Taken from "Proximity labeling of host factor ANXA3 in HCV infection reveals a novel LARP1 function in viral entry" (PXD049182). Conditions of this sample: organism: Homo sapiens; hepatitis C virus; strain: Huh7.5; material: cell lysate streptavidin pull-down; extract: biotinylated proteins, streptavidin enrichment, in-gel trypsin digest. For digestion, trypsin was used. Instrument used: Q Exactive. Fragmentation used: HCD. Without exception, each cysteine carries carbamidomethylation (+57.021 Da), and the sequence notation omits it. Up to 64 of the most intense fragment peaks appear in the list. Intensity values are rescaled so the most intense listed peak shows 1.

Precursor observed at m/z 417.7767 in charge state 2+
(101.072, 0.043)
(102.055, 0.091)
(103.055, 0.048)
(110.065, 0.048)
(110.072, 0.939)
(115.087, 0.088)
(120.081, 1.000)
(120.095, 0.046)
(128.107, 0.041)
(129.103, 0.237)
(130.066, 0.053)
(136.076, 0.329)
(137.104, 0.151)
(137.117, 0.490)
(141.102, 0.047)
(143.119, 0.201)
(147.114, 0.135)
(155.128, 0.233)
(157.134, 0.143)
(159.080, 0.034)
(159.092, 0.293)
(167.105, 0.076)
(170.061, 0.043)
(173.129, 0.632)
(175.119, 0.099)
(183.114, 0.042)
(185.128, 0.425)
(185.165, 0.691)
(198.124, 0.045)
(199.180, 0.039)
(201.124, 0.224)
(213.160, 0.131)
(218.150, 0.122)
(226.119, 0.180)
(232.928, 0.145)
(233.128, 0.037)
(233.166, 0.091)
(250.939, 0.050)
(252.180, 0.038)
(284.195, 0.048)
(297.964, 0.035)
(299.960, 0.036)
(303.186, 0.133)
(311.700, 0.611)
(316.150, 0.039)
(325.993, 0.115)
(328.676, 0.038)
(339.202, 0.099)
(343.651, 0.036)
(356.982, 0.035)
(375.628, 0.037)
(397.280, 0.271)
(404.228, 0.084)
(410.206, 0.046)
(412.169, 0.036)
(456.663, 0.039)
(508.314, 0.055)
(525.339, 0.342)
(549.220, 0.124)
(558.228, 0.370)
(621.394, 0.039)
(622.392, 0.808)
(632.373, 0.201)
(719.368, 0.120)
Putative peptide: LVPQLVR(+10.01), confident, 99%
Modified residues: a heavy SILAC label on R7
Chemical formula: C32[13C]6H69N7[15N]4O9
Bonds covered: 5 of 6
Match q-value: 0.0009
Protein match: AP-1 complex subunit gamma-1 (AP1G1, O43747)
Residues: 215-221
Observed mass: 833.539 Da
Residues whose order the peaks leave open: L1-V2
Matched peaks:
185.13,y1+
284.20,y2+
397.28,y3+
525.34,y4+
622.39,y5+
311.70,y5++
213.16,b2+
508.31,y4-NH3+
303.19,y5-NH3++
185.17,a2+
339.20,internal PQL
101.07,immonium Q